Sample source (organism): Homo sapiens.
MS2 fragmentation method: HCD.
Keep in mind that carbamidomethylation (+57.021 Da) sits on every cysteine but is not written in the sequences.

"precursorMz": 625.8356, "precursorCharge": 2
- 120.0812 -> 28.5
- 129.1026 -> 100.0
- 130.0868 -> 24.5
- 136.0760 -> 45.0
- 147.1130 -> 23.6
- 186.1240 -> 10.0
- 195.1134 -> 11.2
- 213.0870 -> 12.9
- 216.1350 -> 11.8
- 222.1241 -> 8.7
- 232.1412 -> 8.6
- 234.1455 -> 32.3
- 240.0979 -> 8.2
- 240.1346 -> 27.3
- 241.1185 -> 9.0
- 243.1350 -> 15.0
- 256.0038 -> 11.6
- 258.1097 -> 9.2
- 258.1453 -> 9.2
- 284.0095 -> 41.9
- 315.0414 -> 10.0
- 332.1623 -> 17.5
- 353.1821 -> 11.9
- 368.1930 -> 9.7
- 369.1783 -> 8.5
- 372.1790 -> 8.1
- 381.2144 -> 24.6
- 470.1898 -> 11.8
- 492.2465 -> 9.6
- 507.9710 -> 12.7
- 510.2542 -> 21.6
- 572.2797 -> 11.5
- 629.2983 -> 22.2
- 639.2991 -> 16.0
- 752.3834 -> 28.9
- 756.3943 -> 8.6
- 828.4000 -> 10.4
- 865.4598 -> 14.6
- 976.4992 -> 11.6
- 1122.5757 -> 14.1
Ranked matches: {"KEQILEEFSK": 0.99}
Chemical formula: C56H91N13O19 | Precursor error: +1.0 ppm | Intensity explained: 64% | Backbone bonds with an ion: 9 of 9 | From protein: Heterogeneous nuclear ribonucleoprotein Q (SYNCRIP, O60506) | Residues: 256-265 | Species: Homo sapiens | Precursor neutral mass: 1249.657 Da
Assigned peaks:
- 120.0812: F immonium
- 129.1026: y1-H2O
- 130.0868: y1-NH3
- 147.1130: y1
- 216.1350: y2-H2O
- 234.1455: y2
- 240.0979: int EQ-H2O
- 240.1346: b2-H2O
- 241.1185: b2-NH3
- 243.1350: int LE
- 258.1097: int EQ
- 258.1453: b2
- 368.1930: b3-H2O
- 369.1783: b3-NH3
- 372.1790: int LEE
- 381.2144: y3
- 492.2465: y4-H2O
- 510.2542: y4
- 639.2991: y5
- 752.3834: y6
- 865.4598: y7
- 976.4992: y8-NH3
- 1122.5757: y9